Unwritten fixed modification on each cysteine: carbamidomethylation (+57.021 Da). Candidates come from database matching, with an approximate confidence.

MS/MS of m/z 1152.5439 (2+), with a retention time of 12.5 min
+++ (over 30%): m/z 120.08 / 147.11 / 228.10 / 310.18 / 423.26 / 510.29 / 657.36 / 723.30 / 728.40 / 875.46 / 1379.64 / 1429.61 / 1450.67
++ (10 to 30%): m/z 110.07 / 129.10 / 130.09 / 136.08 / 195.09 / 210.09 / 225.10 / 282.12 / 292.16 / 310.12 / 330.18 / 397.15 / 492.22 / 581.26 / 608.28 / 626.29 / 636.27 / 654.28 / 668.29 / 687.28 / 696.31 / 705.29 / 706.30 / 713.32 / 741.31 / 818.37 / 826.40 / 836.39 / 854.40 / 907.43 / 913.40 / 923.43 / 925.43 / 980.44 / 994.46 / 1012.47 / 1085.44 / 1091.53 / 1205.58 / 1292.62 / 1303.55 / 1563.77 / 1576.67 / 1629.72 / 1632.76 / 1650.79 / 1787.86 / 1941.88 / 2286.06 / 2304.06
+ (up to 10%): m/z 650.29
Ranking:
#1 GTSVDGHSLASSNTDFAFSLYK | confident
Chemical formula: C101H150N26O36 | Share of listed intensity explained: 83%
Labelled peaks:
110.07 immonium H
120.08 immonium F
129.10 y1-H2O+
130.09 y1-NH3+
136.08 immonium Y
147.11 y1+
195.09 internal-GH
225.10 internal-HS
228.10 b3-H2O+
282.12 internal-GHS
292.16 y2-H2O+
310.12 internal-DGH
310.18 y2+
397.15 internal-DGHS
423.26 y3+
510.29 y4+
626.29 a7+
636.27 b7-H2O+
654.28 b7+
657.36 y5+
713.32 a8+
723.30 b8-H2O+
728.40 y6+
741.31 b8+
826.40 a9+
836.39 b9-H2O+
854.40 b9+
875.46 y7+
907.43 b10-H2O+
925.43 b10+
980.44 y18++
994.46 b11-H2O+
1012.47 b11+
1091.53 y9+
1205.58 y10+
1292.62 y11+
1379.64 y12+
1429.61 b15+
1450.67 y13+
1563.77 y14+
1576.67 b16+
1629.72 b17-H2O+
1650.79 y15+
1787.86 y16+
1941.88 y18-H2O+
2304.06 p+

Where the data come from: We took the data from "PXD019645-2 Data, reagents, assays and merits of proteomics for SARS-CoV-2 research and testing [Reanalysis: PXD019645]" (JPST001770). The protease used was trypsin. The instrument was Orbitrap Fusion Lumos.